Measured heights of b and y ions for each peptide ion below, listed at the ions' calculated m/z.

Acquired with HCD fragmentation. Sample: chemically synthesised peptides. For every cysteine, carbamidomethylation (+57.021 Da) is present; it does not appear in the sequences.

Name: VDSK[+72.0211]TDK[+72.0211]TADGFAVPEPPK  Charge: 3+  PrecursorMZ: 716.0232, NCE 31
147.113:0.30 (y1)
171.113:0.08 (y3(2+))
215.103:0.07 (b2)
244.166:0.22 (y2)
284.160:0.14 (y5(2+))
302.135:0.09 (b3)
341.218:1.00 (y3)
369.213:0.04 (y7(2+))
459.724:0.02 (b7(2+))
502.251:0.11 (b4)
510.248:0.09 (b8(2+))
567.314:0.46 (y5)
603.298:0.15 (b5)
614.814:0.01 (y12(2+))
631.791:0.02 (b11(2+))
718.325:0.03 (b6)
737.419:0.30 (y7)
884.488:0.27 (y8)
903.426:0.09 (b16(2+))
941.509:0.34 (y9)
966.483:0.03 (y17(2+))
1056.536:0.12 (y10)
1127.573:0.01 (y11)
1228.621:0.01 (y12)
1262.575:0.03 (b11)

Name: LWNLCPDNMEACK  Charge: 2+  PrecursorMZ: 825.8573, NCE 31
147.113:0.42 (y1)
300.171:0.69 (b2)
307.143:0.13 (y2)
378.181:0.14 (y3)
414.214:0.79 (b3)
434.170:0.01 (y7(2+))
507.223:0.06 (y4)
527.298:0.31 (b4)
562.712:0.08 (y9(2+))
638.264:0.13 (y5)
676.276:0.04 (y11(2+))
752.307:0.23 (y6)
784.381:0.06 (b6)
867.333:0.05 (y7)
964.386:1.00 (y8)
1124.417:0.32 (y9)
1237.501:0.09 (y10)
1351.544:0.12 (y11)

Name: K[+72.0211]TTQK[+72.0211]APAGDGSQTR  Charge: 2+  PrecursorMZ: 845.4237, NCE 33
175.119:0.08 (y1)
276.167:0.02 (y2)
302.171:0.15 (b2)
403.219:0.07 (b3)
531.277:0.08 (b4)
548.279:0.25 (y5)
720.327:0.09 (y7)
731.393:0.05 (b5)
791.364:0.04 (y8)
802.430:0.05 (b6)
888.417:1.00 (y9)
959.454:0.62 (y10)
1159.570:0.25 (y11)
1287.629:0.06 (y12)
1388.676:0.11 (y13)

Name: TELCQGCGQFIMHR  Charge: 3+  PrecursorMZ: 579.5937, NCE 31
175.119:0.56 (y1)
231.098:1.00 (b2)
312.178:0.13 (y2)
344.182:0.12 (b3)
443.218:0.58 (y3)
553.255:0.12 (y9(2+))
556.302:0.32 (y4)
632.271:0.04 (b5)
689.292:0.14 (b6)
697.300:0.18 (y11(2+))
703.371:0.32 (y5)
753.842:0.47 (y12(2+))
888.451:0.02 (y7)
1048.482:0.09 (y8)
1105.503:0.17 (y9)

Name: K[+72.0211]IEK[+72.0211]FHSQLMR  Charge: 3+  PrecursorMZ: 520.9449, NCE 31
175.119:0.55 (y1)
306.159:0.07 (y2)
314.207:0.22 (b2)
322.187:0.42 (b4(2+))
386.200:0.22 (y6(2+))
419.243:0.11 (y3)
443.250:0.15 (b3)
459.734:0.22 (y7(2+))
464.250:0.04 (b6(2+))
507.766:0.01 (b7(2+))
547.302:0.18 (y4)
559.792:0.42 (y8(2+))
571.796:0.01 (b8(2+))
624.314:1.00 (y9(2+))
634.334:0.80 (y5)
643.366:0.03 (b4)
680.856:0.68 (y10(2+))
771.393:0.56 (y6)
790.435:0.02 (b5)
918.461:0.38 (y7)
1118.578:0.08 (y8)

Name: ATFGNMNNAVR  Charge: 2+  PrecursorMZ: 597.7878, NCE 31
173.092:0.25 (b2)
175.119:0.39 (y1)
274.187:0.13 (y2)
345.224:0.11 (y3)
352.679:0.01 (y6(2+))
377.182:0.05 (b4)
409.701:0.04 (y7(2+))
438.211:0.01 (y8(2+))
459.267:0.18 (y4)
491.225:0.01 (b5)
511.745:0.07 (y9(2+))
573.310:0.46 (y5)
622.265:0.03 (b6)
704.351:0.35 (y6)
818.394:0.39 (y7)
850.351:0.01 (b8)
875.415:1.00 (y8)
1022.484:0.46 (y9)

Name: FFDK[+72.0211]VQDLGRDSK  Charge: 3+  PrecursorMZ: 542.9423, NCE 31
147.113:1.00 (y1)
175.090:0.03 (y3(2+))
234.145:0.29 (y2)
338.193:0.12 (y6(2+))
349.172:0.11 (y3)
395.706:0.01 (y7(2+))
410.171:0.05 (b3)
459.736:0.06 (y8(2+))
562.294:0.06 (y5)
609.328:0.09 (y10(2+))
610.287:0.10 (b4)
666.841:0.30 (y11(2+))
675.378:0.10 (y6)
709.356:0.01 (b5)
740.376:0.11 (y12(2+))
740.857:0.08 (b12(2+))
790.405:0.04 (y7)
918.464:0.26 (y8)
952.441:0.01 (b7)
1017.532:0.08 (y9)

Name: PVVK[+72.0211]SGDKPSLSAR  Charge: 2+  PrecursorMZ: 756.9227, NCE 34
175.119:0.13 (y1)
197.128:0.71 (b2)
246.156:0.03 (y2)
296.197:0.31 (b3)
333.188:0.05 (y3)
379.730:0.01 (y7(2+))
446.272:0.03 (y4)
465.754:0.01 (y9(2+))
496.313:0.20 (b4)
509.270:0.07 (y10(2+))
533.304:0.03 (y5)
583.345:0.06 (b5)
609.328:0.27 (y11(2+))
630.357:0.45 (y6)
640.366:0.01 (b6)
658.862:0.58 (y12(2+))
708.396:0.13 (y13(2+))
755.393:0.08 (b7)
758.452:0.63 (y7)
873.479:0.09 (y8)
883.488:0.04 (b8)
930.500:0.36 (y9)
1017.532:1.00 (y10)
1067.573:0.01 (b10)
1180.657:0.01 (b11)
1217.648:0.65 (y11)
1316.717:0.37 (y12)
1338.726:0.01 (b13)
1415.785:0.05 (y13)

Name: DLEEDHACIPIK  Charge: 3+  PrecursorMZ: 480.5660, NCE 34
147.113:0.97 (y1)
229.118:0.42 (b2)
260.197:0.52 (y2)
357.250:1.00 (y3)
358.161:0.03 (b3)
405.667:0.02 (b7(2+))
419.734:0.35 (y7(2+))
470.334:0.10 (y4)
477.247:0.16 (y8(2+))
541.769:0.09 (y9(2+))
606.290:0.28 (y10(2+))
630.364:0.21 (y5)
701.401:0.49 (y6)
810.326:0.06 (b7)
838.460:0.12 (y7)
953.487:0.10 (y8)
1082.530:0.02 (y9)

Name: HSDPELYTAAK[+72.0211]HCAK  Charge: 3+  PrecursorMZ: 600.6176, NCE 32
147.113:0.69 (y1)
218.150:0.05 (y2)
225.098:0.19 (b2)
283.614:0.05 (b5(2+))
340.125:0.40 (b3)
378.181:0.05 (y3)
393.700:0.05 (y6(2+))
421.688:0.03 (b7(2+))
437.178:0.03 (b4)
472.211:0.03 (b8(2+))
507.730:0.08 (b9(2+))
566.221:0.48 (b5)
617.816:0.02 (y10(2+))
643.307:0.01 (b11(2+))
679.305:0.97 (b6)
711.836:0.01 (b12(2+))
786.393:1.00 (y6)
788.377:0.02 (y13(2+))
842.368:0.16 (b7)
943.416:0.05 (b8)
1014.453:0.01 (b9)
1085.490:0.08 (b10)
1285.606:0.02 (b11)

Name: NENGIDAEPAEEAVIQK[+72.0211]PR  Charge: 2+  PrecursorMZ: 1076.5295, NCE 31
175.119:0.45 (y1)
244.093:0.09 (b2)
272.172:0.48 (y2)
358.136:0.09 (b3)
415.157:0.26 (b4)
472.288:0.09 (y3)
600.346:0.07 (y4)
713.430:0.06 (y5)
714.305:0.15 (b7)
812.499:0.04 (y6)
883.536:0.04 (y7)
989.474:0.44 (b18(2+))
1309.711:1.00 (y11)
1438.754:0.13 (y12)
1509.791:0.23 (y13)
1624.818:0.01 (y14)
1737.902:0.03 (y15)

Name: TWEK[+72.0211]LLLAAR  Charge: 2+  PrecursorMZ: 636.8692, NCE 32
175.119:0.26 (y1)
246.156:0.20 (y2)
288.134:0.66 (b2)
317.193:0.23 (y3)
417.177:0.15 (b3)
428.784:0.02 (y7(2+))
430.277:0.28 (y4)
514.295:0.03 (b8(2+))
543.361:0.44 (y5)
549.813:0.04 (b9(2+))
586.345:0.03 (y9(2+))
617.293:0.10 (b4)
656.445:0.63 (y6)
730.377:0.02 (b5)
843.461:0.01 (b6)
856.561:0.44 (y7)
985.604:1.00 (y8)

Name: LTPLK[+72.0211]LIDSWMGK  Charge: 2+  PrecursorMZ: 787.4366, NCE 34
147.113:0.12 (y1)
204.134:0.49 (y2)
215.139:0.22 (b2)
312.192:0.03 (b3)
335.175:0.37 (y3)
521.254:0.14 (y4)
575.302:0.06 (y9(2+))
608.286:0.38 (y5)
625.392:0.08 (b5)
680.371:0.67 (y11(2+))
723.313:0.46 (y6)
738.476:0.03 (b6)
836.397:0.61 (y7)
949.481:1.00 (y8)
1149.597:0.80 (y9)
1262.681:0.29 (y10)
1359.734:0.35 (y11)